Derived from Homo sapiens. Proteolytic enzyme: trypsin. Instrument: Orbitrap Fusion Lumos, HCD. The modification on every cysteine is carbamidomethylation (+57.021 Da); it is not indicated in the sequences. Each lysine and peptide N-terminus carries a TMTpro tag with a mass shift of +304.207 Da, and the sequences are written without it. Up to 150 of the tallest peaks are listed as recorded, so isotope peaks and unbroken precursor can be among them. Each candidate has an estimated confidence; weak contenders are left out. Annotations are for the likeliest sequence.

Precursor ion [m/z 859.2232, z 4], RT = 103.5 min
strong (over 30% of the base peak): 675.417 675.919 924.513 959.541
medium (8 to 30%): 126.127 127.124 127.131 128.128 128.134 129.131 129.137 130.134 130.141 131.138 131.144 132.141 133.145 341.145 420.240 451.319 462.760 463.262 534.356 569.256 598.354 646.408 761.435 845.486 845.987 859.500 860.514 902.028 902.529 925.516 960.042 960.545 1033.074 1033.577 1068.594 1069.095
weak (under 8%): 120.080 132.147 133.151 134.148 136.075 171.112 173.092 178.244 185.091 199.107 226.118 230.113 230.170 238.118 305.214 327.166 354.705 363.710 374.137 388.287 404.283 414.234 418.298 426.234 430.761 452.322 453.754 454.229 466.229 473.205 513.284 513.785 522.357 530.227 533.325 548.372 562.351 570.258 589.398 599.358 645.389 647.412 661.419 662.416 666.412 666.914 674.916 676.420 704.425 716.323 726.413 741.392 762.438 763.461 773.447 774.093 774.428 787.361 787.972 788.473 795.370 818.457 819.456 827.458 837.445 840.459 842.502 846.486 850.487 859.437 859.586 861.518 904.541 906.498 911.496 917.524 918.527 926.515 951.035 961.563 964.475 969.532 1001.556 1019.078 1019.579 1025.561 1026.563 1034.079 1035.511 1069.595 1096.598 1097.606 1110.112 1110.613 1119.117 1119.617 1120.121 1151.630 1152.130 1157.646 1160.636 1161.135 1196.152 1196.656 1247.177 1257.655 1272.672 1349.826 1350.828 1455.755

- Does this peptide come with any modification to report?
  Yes; deamidation on N4 and oxidation on M22.

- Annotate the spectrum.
  120.080,immonium F
126.127,reporter
127.124,reporter
127.131,reporter
128.128,reporter
128.134,reporter
129.131,reporter
129.137,reporter
130.134,reporter
130.141,reporter
131.138,reporter
131.144,reporter
132.141,reporter
132.147,reporter
133.145,reporter
133.151,reporter
134.148,reporter
171.112,int(TP-CO)
173.092,int(AT)
199.107,int(TP)
226.118,int(PQ)
230.113,int(TQ)
305.214,cleaved tag
327.166,int(PTQ)
341.145,int(PQD)
363.710,y3(2+)
414.234,y4(2+)
420.240,b1
430.761,y5-CH4SO(2+)
451.319,y1
452.322,y1 13C
453.754,y5-H2O(2+)
454.229,int(PQDI)
462.760,y5(2+)
463.262,y5(2+) 13C
513.284,y6(2+)
513.785,y6(2+) 13C
533.325,b2
534.356,y2-CH4SO
569.256,int(PQDID)
570.258,int(PQDID) 13C
589.398,int(GVK)
598.354,y2
599.358,y2 13C
646.408,b3
647.412,b3 13C
662.416,y3-CH4SO
666.412,b7-H2O(2+)
666.914,b7-H2O(2+) 13C
675.417,b7(2+)
675.919,b7(2+) 13C
676.420,b7(2+) 13C2
704.425,int(N(deam)GVK)
716.323,int(PQDIDF)
726.413,y3
761.435,b4
762.438,b4 13C
763.461,y4-CH4SO
773.447,int(KPQD)
787.972,b9(2+)
788.473,b9(2+) 13C
818.457,b5
819.456,b5 13C
827.458,y4
845.486,b10(2+)
845.987,b10(2+) 13C
846.486,b10(2+) 13C2
860.514,y5-CH4SO
861.518,y5-CH4SO 13C
902.028,b11(2+)
902.529,b11(2+) 13C
906.498,y5-H2O
917.524,b6
918.527,b6 13C
924.513,y5
925.516,y5 13C
926.515,y5 13C2
951.035,b12-NH3(2+)
959.541,b12(2+)
960.042,b12(2+) 13C
960.545,b12(2+) 13C2
961.563,y6-CH4SO
1025.561,y6
1026.563,y6 13C
1033.074,b13(2+)
1033.577,b13(2+) 13C
1034.079,b13(2+) 13C2
1068.594,b14(2+)
1069.095,b14(2+) 13C
1069.595,b14(2+) 13C2
1096.598,y7
1110.112,b15-H2O(2+)
1110.613,b15-H2O(2+) 13C
1119.117,b15(2+)
1119.617,b15(2+) 13C
1120.121,b15(2+) 13C2
1160.636,b16-H2O(2+)
1161.135,b16-H2O(2+) 13C
1196.152,b17-H2O(2+)
1196.656,b17-NH3(2+)
1247.177,b18-NH3(2+)
1349.826,b7
1350.828,b7 13C

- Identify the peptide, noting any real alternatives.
  DLLN(deam)GVKPQDIDFATTATPTQM(ox)K (0.99)

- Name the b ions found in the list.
  b1, b2, b3, b4, b5, b6, b7, b9, b10, b11, b12, b13, b14 and b15.